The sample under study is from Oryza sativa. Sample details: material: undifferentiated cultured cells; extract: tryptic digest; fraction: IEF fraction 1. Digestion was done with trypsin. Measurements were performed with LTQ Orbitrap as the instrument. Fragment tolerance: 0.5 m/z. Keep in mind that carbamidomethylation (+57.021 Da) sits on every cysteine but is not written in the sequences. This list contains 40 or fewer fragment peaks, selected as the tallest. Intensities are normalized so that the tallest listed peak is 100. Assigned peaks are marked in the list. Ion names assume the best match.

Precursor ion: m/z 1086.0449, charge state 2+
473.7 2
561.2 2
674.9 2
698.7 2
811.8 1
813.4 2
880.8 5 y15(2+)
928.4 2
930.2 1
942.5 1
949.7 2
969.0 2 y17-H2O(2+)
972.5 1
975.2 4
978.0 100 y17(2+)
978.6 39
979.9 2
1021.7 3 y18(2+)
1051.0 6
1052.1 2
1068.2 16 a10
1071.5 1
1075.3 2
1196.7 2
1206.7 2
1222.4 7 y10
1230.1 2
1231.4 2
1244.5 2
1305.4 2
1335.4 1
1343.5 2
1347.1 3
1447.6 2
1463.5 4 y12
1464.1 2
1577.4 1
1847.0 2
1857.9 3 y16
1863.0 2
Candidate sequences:
1) ESPPPSLQLFTSVIDSYYK [secure, 99%]
Mods: none | Molecular formula: C101H151N21O32 | Monoisotopic mass: 2170.0834 Da | Precursor error: -3.8 ppm | Bond coverage: 6 of 18 | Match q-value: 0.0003 | Neutral mass: 2170.075 Da | Residues whose order the peaks leave open: P5-L7, Q8-L9, F10-K19